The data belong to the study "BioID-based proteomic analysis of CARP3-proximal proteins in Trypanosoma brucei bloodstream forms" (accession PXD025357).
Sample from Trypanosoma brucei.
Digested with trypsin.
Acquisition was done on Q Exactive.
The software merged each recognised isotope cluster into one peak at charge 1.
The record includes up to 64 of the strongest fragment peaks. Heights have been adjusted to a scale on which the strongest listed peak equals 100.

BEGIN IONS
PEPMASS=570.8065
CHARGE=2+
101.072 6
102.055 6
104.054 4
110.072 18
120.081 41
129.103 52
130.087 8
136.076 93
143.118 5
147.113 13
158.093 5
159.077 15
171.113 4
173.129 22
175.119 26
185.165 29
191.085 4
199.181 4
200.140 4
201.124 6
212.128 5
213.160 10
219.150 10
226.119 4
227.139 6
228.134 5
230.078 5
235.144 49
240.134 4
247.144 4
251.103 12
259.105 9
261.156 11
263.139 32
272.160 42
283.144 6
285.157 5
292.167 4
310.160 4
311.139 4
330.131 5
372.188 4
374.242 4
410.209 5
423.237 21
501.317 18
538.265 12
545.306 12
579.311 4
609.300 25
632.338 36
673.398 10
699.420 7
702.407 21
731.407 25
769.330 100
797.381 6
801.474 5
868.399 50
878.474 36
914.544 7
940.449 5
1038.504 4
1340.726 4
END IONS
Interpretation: VYFVSGNLNK
Confidence: 99%
Modified residues: none; Molecular formula: C53H81N13O15; Calculated monoisotopic mass: 1139.5975 Da; Share of listed intensity explained: 42%; Bonds covered: 7 of 9; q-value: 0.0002; Protein: Uncharacterized protein (Tb09.160.5670, Q38EI1); Location: 504-513; Observed mass: 1139.598 Da; Residues whose order the peaks leave open: V1-Y2, G6-N7
Fragment matches: 120.08 Imm-F; 129.10 y1-H2O; 130.09 y1-NH3; 136.08 Imm-Y; 147.11 y1; 235.14 a2; 259.11 int. SGN; 261.16 y2; 263.14 b2; 285.16 int. GNL; 372.19 int. SGNL; 374.24 y3; 410.21 b3; 545.31 y5; 632.34 y6; 731.41 y7; 878.47 y8